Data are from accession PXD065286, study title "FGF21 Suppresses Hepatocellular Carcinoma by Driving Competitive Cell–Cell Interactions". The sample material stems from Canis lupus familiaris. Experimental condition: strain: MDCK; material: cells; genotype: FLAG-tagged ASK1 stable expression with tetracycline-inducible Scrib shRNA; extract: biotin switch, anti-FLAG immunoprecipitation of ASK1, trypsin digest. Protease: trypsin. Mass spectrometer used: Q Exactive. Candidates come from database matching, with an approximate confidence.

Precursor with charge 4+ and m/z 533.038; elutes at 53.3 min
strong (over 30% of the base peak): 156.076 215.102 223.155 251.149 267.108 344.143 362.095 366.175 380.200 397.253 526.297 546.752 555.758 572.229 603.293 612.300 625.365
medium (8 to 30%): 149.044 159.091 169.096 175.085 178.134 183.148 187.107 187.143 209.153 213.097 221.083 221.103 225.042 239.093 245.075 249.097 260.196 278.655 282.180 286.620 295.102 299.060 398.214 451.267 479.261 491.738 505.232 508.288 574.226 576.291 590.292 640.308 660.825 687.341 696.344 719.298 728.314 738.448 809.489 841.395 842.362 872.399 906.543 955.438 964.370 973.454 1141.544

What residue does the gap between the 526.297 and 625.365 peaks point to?
Difference 99.068, in line with valine (V) (residue mass 99.068).

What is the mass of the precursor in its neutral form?
Applying (m/z − 1.00728) × 4 yields 2128.123 Da.

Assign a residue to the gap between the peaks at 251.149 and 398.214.
The separation is 147.065, consistent with phenylalanine (F) at residue mass 147.068.

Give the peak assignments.
imm W (159.091); internal-PA (169.096); a2 (223.155); internal-EH-H2O (249.097); b2 (251.149); y2 (260.196); internal-EH (267.108); internal-LPA (282.180); internal-VEH (366.175); y3 (397.253); b3 (398.214); internal-LVEH (479.261); b9^2 (505.232); y4-H2O (508.288); y4 (526.297); b10-H2O^2 (546.752); b10^2 (555.758); b11-H2O^2 (603.293); b11^2 (612.300); y5 (625.365); b12^2 (660.825); b13-H2O^2 (687.341); b13^2 (696.344); y6 (738.448); y7 (809.489); b8 (872.399); y8 (906.543)

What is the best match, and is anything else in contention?
HIFWGSGSHTLPALVEHLK
Posterior probability: 0.99

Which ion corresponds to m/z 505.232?
The peak at m/z 505.232 is b9^2: the first 9 residues (HIFWGSGSH), charge 2+.

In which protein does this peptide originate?
Transferrin receptor protein 1 (TFRC, Q9GLD3), residues 709 to 727 (not unique: other genes encoding it, 3).

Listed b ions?
b2, b3, b8, b9, b10, b11, b12 and b13.